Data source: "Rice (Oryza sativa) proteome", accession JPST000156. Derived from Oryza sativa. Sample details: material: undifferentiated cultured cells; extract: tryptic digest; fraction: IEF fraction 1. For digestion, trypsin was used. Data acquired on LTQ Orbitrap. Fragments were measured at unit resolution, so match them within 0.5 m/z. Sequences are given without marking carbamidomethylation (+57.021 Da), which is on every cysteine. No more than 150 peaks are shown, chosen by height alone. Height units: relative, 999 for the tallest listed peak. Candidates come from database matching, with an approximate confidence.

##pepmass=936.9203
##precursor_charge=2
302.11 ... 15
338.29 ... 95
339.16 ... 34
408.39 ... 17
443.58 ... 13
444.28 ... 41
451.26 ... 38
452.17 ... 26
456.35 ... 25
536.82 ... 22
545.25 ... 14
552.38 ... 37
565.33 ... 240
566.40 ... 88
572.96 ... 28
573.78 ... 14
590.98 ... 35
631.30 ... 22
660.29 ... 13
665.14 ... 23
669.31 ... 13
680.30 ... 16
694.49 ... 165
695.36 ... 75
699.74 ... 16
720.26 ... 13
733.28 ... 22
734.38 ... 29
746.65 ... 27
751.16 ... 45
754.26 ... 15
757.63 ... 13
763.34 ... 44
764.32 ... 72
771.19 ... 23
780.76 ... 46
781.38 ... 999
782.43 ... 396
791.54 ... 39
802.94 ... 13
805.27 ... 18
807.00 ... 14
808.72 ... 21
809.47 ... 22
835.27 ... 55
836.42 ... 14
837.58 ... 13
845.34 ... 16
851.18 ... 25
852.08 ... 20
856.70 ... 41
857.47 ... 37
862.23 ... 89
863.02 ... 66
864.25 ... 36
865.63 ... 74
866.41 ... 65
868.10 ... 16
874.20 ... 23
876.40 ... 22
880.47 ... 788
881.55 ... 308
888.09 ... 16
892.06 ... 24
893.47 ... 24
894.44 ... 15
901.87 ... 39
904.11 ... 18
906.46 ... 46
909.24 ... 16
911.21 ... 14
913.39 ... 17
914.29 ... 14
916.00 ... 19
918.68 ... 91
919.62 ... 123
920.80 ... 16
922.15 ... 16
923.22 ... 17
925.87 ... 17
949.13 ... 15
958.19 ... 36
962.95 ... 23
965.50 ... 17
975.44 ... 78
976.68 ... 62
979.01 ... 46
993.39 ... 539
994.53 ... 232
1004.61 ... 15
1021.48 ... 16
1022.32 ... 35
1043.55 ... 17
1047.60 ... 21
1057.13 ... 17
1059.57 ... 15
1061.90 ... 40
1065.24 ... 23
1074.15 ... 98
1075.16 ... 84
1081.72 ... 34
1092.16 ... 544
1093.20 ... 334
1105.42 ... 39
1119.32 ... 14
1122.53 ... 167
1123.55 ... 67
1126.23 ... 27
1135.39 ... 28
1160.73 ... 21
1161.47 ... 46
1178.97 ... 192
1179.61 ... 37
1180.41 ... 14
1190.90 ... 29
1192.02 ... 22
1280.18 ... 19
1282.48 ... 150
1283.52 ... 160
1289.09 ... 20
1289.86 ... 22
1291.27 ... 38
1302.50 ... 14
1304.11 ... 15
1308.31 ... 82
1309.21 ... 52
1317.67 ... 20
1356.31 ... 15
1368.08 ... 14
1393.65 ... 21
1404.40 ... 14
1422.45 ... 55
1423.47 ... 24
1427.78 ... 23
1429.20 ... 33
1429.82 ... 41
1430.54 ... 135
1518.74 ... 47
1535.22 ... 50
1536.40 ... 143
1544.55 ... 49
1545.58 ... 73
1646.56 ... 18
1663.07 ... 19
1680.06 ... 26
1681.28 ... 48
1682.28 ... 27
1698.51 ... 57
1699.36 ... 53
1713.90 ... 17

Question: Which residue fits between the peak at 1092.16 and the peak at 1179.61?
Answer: The difference is 87.45, which corresponds to serine (S), residue mass 87.03.

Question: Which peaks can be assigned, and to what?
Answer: y2 (338.29); b5 (444.28); y3 (451.26); y4 (565.33); y4 isotope (566.40); y5 (694.49); y5 isotope (695.36); b7-H2O (733.28); b7 (751.16); y6-H2O (763.34); y6 (781.38); y6 isotope (782.43); b8-H2O (862.23); y7 (880.47); y7 isotope (881.55); y8 or b9 (993.39); b10 (1092.16); b10 isotope (1093.20); y9 (1122.53); y9 isotope (1123.55); b11-H2O (1161.47); b11 (1179.61); y10 (1282.48); b12 (1308.31); b12 isotope (1309.21); b13 (1422.45); b13 isotope (1423.47); y11 (1429.82); b14-NH3 (1518.74); y12 (1544.55)

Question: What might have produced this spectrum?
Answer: AAGEDFCEIVSENLYR 99%